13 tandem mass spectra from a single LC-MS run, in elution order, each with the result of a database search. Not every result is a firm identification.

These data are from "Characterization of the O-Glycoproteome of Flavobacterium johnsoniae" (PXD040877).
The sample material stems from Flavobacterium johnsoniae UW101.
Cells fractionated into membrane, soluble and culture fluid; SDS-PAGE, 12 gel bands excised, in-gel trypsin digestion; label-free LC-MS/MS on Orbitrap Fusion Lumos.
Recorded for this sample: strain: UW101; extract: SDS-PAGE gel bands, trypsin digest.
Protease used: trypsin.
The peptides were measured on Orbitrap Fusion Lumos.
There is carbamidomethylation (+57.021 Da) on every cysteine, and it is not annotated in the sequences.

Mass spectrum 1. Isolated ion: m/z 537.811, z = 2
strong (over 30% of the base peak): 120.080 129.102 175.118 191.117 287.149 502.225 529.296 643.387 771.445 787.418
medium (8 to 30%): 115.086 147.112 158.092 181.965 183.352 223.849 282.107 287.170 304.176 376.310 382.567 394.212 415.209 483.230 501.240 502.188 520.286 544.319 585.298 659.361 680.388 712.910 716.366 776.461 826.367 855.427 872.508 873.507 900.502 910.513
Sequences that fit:
1. FRQVQQIR	0.99
Ion assignments:
120.080 immonium F
158.092 y1-NH3
175.118 y1
287.149 b2-NH3
304.176 b2
394.212 b6++
415.209 b3-NH3
529.296 parent-NH3++
544.319 y4
643.387 y5
659.361 b5
771.445 y6
787.418 b6
872.508 a7
873.507 a7 13C
900.502 b7
910.513 y7-NH3

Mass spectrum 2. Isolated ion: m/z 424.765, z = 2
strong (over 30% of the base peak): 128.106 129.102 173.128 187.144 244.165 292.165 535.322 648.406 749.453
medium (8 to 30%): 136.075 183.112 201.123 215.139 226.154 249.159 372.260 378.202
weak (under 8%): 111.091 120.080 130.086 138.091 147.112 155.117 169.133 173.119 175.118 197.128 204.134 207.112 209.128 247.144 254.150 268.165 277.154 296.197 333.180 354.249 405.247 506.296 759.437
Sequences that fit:
1. VTLYKPK	0.99
Ion assignments:
129.102 y1-H2O
130.086 y1-NH3
136.075 immonium Y
147.112 y1
173.128 a2
183.112 b2-H2O
187.144 TL-CO internal
197.128 TL-H2O internal
201.123 b2
215.139 TL internal
226.154 y2-H2O
244.165 y2
249.159 LY-CO internal
268.165 y4++
277.154 LY internal
292.165 YK internal
296.197 b3-H2O
354.249 y3-H2O
372.260 y3
378.202 TLY internal
405.247 LYK internal
506.296 TLYK internal
535.322 y4
648.406 y5
749.453 y6

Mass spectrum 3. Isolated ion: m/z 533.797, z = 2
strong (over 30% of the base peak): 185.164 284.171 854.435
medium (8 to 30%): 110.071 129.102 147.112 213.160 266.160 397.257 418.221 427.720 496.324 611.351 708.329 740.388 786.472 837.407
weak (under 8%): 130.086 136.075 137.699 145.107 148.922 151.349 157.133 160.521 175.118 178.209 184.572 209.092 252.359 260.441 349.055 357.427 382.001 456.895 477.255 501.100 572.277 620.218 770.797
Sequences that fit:
1. LVNEDVIHK	0.99
Ion assignments:
110.071 immonium H
129.102 y1-H2O
130.086 y1-NH3
147.112 y1
185.164 a2
213.160 b2
266.160 y2-H2O
284.171 y2
397.257 y3
427.720 y7++
477.255 y8++
496.324 y4
611.351 y5
740.388 y6
837.407 y7-NH3
854.435 y7

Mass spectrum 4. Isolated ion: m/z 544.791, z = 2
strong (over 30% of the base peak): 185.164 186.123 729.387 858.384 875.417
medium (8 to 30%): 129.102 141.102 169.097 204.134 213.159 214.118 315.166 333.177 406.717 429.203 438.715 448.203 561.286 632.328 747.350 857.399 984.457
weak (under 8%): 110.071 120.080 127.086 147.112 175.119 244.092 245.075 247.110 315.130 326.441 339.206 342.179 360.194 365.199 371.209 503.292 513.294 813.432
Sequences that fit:
1. IVM(ox)PETQVR	0.99
Ion assignments:
175.119 y1
185.164 a2
213.159 b2
360.194 b3
365.199 y6++
406.717 y7-CH4SO++
438.715 y7++
503.292 y4
729.387 y6

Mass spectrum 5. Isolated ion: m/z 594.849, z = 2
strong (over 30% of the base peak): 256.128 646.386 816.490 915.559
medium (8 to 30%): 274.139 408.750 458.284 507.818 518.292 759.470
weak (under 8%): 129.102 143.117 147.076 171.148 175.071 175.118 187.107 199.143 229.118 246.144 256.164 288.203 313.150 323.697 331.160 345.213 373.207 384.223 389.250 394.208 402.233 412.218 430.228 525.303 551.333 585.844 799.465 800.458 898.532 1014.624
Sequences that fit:
1. SSVVGIKETLR	0.99
Ion assignments:
147.076 a2
171.148 VV-CO internal
175.071 b2
175.118 y1
187.107 SV internal
199.143 VV internal
246.144 a3
256.128 b3-H2O
256.164 VVG internal
274.139 b3
288.203 y2
323.697 y5++
345.213 a4
373.207 b4
389.250 y3
402.233 a5
408.750 y7++
412.218 b5-H2O
430.228 b5
458.284 y8++
507.818 y9++
518.292 y4
525.303 b6-H2O
551.333 y10++
585.844 parent-H2O++
646.386 y5
759.470 y6
799.465 y7-NH3
816.490 y7
898.532 y8-NH3
915.559 y8
1014.624 y9

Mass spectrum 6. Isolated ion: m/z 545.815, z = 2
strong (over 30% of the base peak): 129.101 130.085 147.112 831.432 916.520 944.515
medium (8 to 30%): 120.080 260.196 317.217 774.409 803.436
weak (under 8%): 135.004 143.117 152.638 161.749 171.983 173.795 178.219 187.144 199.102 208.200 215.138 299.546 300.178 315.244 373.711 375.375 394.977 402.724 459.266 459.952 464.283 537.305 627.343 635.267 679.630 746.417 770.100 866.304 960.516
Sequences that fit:
1. LEREVFGIK	0.99
Ion assignments:
120.080 immonium F
129.101 y1-H2O
130.085 y1-NH3
147.112 y1
215.138 a2
260.196 y2
317.217 y3
464.283 y4
537.305 parent-NH3++
627.343 b5
746.417 a6
774.409 b6
803.436 a7
831.432 b7
916.520 a8
944.515 b8
960.516 y8-NH3

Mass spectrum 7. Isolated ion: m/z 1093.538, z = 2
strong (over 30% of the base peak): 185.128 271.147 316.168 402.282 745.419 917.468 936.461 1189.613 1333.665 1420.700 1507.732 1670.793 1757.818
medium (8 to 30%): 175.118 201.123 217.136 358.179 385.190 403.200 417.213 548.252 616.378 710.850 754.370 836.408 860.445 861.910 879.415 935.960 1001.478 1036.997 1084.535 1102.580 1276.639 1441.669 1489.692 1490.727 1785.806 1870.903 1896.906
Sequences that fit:
1. IAMLSYSSGSSGKGDEVDKVR	0.99
Ion assignments:
175.118 y1
185.128 b2
201.123 LS internal
316.168 b3
402.282 y3
403.200 AMLS internal
616.378 y5
710.850 y14++
745.419 y6
754.370 y15++
860.445 y7
879.415 y17++
917.468 y8
935.960 y18++
936.461 y18++ 13C
1001.478 y19++
1036.997 y20++
1084.535 parent-H2O++
1102.580 y10
1189.613 y11
1276.639 y12
1333.665 y13
1420.700 y14
1441.669 b15
1507.732 y15
1670.793 y16
1757.818 y17
1870.903 y18

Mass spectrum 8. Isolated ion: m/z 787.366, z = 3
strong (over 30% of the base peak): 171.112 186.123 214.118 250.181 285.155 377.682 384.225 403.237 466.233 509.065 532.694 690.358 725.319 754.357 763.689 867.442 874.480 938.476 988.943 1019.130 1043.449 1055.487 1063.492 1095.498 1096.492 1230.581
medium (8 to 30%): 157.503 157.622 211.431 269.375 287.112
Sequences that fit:
1. AVNVDNEKEMYEAICKTM(ox)AK	0.90
Ion assignments:
171.112 b2
186.123 VN-CO internal
214.118 VN internal
285.155 b3
377.682 y6++
384.225 b4
466.233 y4
690.358 y6-CH4SO
725.319 b7-NH3
754.357 y6
763.689 y19+++
867.442 y7
874.480 y8-CH4SO
938.476 y8
988.943 y16++
1063.492 y18-CH4SO++
1095.498 y18++
1230.581 y10

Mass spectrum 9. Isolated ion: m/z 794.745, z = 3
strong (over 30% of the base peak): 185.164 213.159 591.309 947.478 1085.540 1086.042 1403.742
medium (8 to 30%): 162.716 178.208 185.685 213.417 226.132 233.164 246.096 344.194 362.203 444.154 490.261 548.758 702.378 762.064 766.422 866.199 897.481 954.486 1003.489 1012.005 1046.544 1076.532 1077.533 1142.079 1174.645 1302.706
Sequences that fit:
1. VLFDDNFKTQKVENITQQSK	0.99
Ion assignments:
185.164 a2
213.159 b2
344.194 y3-H2O
362.203 y3
490.261 y4
591.309 y5
702.378 y12++
766.422 y13++
947.478 y8
954.486 y16++
1003.489 y17-NH3++
1012.005 y17++
1046.544 y9
1076.532 y18-H2O++
1085.540 y18++
1086.042 y18++ 13C
1142.079 y19++
1174.645 y10
1302.706 y11
1403.742 y12

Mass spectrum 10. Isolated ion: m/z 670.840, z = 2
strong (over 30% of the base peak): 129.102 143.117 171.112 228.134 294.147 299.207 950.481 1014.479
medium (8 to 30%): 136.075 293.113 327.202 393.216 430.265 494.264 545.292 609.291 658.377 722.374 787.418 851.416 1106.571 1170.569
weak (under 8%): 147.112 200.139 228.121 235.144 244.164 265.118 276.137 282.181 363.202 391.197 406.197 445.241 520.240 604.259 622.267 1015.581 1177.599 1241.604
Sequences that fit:
1. VAGVYEIDTVM(ox)K	0.99
Ion assignments:
129.102 y1-H2O
136.075 immonium Y
143.117 a2
147.112 y1
171.112 b2
200.139 a3
228.134 b3
265.118 YE-CO internal
276.137 y2-H2O
293.113 YE internal
294.147 y2
299.207 a4
327.202 b4
391.197 AGVY internal
393.216 y3
406.197 YEI internal
430.265 y4-CH4SO
494.264 y4
545.292 y5-CH4SO
609.291 y5
658.377 y6-CH4SO
722.374 y6
787.418 y7-CH4SO
851.416 y7
950.481 y8-CH4SO
1014.479 y8
1106.571 y10-CH4SO
1170.569 y10
1241.604 y11

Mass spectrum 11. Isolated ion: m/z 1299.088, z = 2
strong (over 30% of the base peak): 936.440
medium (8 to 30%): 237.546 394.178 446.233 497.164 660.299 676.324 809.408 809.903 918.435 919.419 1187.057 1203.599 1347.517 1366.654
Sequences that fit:
1. VFM(ox)YNQM(ox)VDAYGPIPYTEAGNGK	0.90
Ion assignments:
394.178 b3
446.233 y5
676.324 y7
918.435 y9-H2O
919.419 y9-NH3
936.440 y9
1203.599 y12
1366.654 y13

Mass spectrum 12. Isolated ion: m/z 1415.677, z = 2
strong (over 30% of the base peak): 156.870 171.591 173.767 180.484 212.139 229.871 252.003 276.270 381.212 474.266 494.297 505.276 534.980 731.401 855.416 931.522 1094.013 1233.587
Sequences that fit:
1. IADNTKPDGEDITNLYQNNGYLFSK	0.60
2. something unlisted	0.40
Ion assignments:
381.212 y3
494.297 y4
855.416 b8
1233.587 y10

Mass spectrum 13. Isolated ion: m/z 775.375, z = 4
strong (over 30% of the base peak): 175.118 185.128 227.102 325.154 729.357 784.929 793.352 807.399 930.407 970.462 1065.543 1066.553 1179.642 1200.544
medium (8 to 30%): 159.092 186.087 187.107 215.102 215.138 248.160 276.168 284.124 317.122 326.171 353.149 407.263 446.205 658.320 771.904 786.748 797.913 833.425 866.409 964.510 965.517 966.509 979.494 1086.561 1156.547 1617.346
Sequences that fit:
1. AMKDVEIEDDAFKHIEAIIHSM(ox)TPGER	0.60
2. something unlisted	0.40
Ion assignments:
175.118 y1
446.205 b4
793.352 y7
866.409 y8-CH4SO
930.407 y8
979.494 y9-CH4SO
1156.547 y20++